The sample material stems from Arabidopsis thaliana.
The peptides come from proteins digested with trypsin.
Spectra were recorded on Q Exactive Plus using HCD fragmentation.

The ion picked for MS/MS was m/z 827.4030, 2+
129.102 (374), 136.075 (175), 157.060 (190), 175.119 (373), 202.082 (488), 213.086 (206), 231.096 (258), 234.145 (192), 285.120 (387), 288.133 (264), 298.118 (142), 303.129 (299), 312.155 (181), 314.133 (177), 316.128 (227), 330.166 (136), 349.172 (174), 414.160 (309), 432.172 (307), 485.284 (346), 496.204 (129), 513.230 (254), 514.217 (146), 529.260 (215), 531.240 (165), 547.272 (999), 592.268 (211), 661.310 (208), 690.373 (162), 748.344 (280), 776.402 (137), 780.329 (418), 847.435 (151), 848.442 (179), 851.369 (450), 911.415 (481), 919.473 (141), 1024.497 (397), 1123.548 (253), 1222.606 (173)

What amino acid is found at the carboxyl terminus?
Lysine (K).

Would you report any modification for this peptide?
No modifications to list.

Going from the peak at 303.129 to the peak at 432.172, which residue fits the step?
The interval measures 129.043 and matches glutamate (E), residue mass 129.043.

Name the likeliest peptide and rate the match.
SNTEVVIYSNPTDSK 99%

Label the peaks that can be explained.
234.145 = y2 | 349.172 = y3 | 547.272 = y5 | 661.310 = y6 | 748.344 = y7 | 911.415 = y8 | 1024.497 = y9 | 1123.548 = y10 | 202.082 = b2 | 303.129 = b3 | 432.172 = b4 | 531.240 = b5 | 129.102 = y1-H2O | 529.260 = y5-H2O | 285.120 = b3-H2O | 414.160 = b4-H2O | 513.230 = b5-H2O | 514.217 = b5-NH3 | 213.086 = int TE-H2O | 231.096 = int TE | 312.155 = int TEV-H2O | 314.133 = int PTD | 330.166 = int TEV | 136.075 = Imm-Y

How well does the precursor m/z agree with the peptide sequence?
The calculated value is m/z 827.4019, and the resulting error is +1.3 ppm.

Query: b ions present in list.
b2, b3, b4 and b5.

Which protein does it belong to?
Proline-rich protein 3 (PRP3, Q9LZJ7), residues 221 to 235 (not unique: other genes encoding it, 1).

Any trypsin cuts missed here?
No site was missed.